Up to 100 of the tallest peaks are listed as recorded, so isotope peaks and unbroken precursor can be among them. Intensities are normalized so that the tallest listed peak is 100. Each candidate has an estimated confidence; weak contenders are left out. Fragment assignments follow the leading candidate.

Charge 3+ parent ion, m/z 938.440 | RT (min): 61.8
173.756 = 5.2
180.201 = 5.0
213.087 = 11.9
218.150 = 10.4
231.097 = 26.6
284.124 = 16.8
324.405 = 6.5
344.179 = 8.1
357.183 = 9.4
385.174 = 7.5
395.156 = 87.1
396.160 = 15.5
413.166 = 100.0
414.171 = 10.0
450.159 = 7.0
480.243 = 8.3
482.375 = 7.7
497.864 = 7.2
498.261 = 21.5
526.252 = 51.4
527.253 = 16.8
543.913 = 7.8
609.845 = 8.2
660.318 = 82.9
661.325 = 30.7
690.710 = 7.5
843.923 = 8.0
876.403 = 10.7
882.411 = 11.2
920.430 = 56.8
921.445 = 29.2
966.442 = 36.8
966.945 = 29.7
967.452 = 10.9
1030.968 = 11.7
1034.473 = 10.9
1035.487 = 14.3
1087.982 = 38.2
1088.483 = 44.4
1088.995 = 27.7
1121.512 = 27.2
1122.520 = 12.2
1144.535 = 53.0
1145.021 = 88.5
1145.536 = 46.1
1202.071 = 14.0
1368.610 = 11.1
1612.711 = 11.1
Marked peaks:
  213.087 int TE-H2O
  218.150 y2+
  231.097 int TE
  284.124 b3+
  344.179 int TEI
  385.174 a4+
  395.156 b4-H2O+
  396.160 b4-H2O+ 13C
  413.166 b4+
  414.171 b4+ 13C
  526.252 b5+
  527.253 b5+ 13C
  660.318 y6+
  661.325 y6+ 13C
  876.403 y15-NH3++
  882.411 b8+
  920.430 y8+
  966.442 y16++
  966.945 y16++ 13C
  967.452 y16++ 13C2
  1030.968 y17++
  1034.473 y9+
  1087.982 y18++
  1088.483 y18++ 13C
  1121.512 y10+
  1122.520 y10+ 13C
  1144.535 y19++
Top candidate: (-17.03)-QATEILNEYFYSHLSNPYPSEEAK
Confidence: 90%
Competing matches: none
PTMs: cyclisation to pyroglutamate on the N-terminus; Chemical formula: C128H181N29O43; Matched intensity: 70%; Backbone bonds with an ion: 11 of 23; Precursor neutral mass: 2812.298 Da; Residues the ladder does not order: Q1-T3, Y9-L14, P17-Y18, P19-E22, A23-K24

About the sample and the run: The sample was prepared from Homo sapiens. Peptides were produced with trypsin as the protease. Ion dissociation was performed by HCD.